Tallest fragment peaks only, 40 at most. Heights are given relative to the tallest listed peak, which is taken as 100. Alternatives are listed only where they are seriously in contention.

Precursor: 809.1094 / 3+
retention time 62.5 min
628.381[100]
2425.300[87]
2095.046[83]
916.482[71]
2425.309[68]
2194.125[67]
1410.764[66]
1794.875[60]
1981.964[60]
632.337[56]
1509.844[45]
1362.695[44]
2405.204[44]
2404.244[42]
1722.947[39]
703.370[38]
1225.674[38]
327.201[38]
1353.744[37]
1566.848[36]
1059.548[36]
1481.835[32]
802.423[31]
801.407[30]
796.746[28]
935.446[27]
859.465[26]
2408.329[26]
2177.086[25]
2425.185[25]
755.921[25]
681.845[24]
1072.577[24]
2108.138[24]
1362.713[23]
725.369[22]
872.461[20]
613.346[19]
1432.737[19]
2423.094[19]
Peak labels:
  632.337 y8
  703.370 y9
  859.465 y11
  916.482 y12
  1072.577 y14
  1225.674 b12
  613.346 b12 2+
  1353.744 b14
  1410.764 b15
  1509.844 b16
  1566.848 b17
  1722.947 b19
  2108.138 b24
  1481.835 a16
  2425.309 precursor
Putative peptide: IEGTK(+57.02)TPIGSIAGAGVGGVAGSAVGGGK 0.30; another sequence or form 0.70

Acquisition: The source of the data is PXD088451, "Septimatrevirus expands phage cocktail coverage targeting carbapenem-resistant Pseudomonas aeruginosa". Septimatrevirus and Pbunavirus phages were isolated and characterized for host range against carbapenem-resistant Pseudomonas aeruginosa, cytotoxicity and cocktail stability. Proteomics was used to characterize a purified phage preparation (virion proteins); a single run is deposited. Peptides were produced with trypsin as the protease. MS used: timsTOF HT.